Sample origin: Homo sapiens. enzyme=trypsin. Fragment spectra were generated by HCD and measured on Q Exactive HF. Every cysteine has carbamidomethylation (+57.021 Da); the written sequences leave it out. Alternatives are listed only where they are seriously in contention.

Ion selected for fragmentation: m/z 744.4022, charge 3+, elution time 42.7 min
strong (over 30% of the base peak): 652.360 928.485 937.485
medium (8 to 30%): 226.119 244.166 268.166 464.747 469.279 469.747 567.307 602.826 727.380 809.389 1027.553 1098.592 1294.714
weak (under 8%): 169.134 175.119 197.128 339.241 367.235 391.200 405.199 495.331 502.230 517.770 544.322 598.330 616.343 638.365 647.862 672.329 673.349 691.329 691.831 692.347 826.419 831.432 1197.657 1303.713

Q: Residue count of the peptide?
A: Length: 20 residues.

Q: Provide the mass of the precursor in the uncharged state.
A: Mass (neutral) 2230.185 Da, computed as (m/z − 1.00728) × 3.

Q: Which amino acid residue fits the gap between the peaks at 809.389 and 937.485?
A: The gap amounts to 128.096; the matching residue is lysine (K) at residue mass 128.095.

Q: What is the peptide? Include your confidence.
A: KREEEHKPVAVPSAEAQGLR
Certainty: secure, 99%
Other candidates: -

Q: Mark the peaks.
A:
mz,ion
169.134,PV-CO internal
175.119,y1
197.128,PV internal
268.166,PVA internal
367.235,PVAV internal
405.199,b6++
464.747,y9++
517.770,b8++
544.322,y5
567.307,b9++
602.826,b10++
647.862,y13++
652.360,b11++
672.329,b5
727.380,y7-NH3
809.389,b6
831.432,y8
928.485,y9
937.485,b7
1027.553,y10
1098.592,y11
1197.657,y12
1294.714,y13
1303.713,b11

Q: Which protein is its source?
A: Ubinuclein-1 (UBN1, Q9NPG3), residues 261 to 280.